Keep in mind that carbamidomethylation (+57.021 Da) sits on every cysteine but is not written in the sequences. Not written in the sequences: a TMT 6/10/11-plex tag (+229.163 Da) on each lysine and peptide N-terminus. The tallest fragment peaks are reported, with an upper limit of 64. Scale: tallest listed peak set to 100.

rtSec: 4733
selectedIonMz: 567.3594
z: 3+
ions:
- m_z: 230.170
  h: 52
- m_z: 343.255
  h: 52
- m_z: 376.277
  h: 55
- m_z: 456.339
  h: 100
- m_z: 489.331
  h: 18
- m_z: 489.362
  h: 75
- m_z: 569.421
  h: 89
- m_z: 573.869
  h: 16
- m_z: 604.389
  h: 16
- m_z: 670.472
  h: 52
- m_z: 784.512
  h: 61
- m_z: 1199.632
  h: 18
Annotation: 376.277 -> y1 +K; 489.362 -> y2 +L; 604.389 -> y3 +D; 343.255 -> b1 +L; 456.339 -> b2 +I; 569.421 -> b3 +L; 670.472 -> b4 +T; 784.512 -> b5 +N; 230.170 -> whole tag
Candidate: LILTNVNVDLK
ID confidence: 0.99
Elemental formula: C72[13C]8H140N16[15N]2O21
Monoisotopic mass: 1699.0650 Da
Intensity explained: 91%
Cleavages seen: 8 of 10
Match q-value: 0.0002
From protein: Isocitrate dehydrogenase [NADP] (idh2, Q7ZUP6)
Neutral mass: 1699.056 Da
Order not shown by the fragments: V6-V8

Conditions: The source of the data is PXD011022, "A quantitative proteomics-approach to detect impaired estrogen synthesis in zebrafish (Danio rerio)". The sample is from Danio rerio. Conditions of this sample: material: testis; time: 21 days exposure. The enzyme used for digestion was trypsin. The instrument in this experiment was Q Exactive.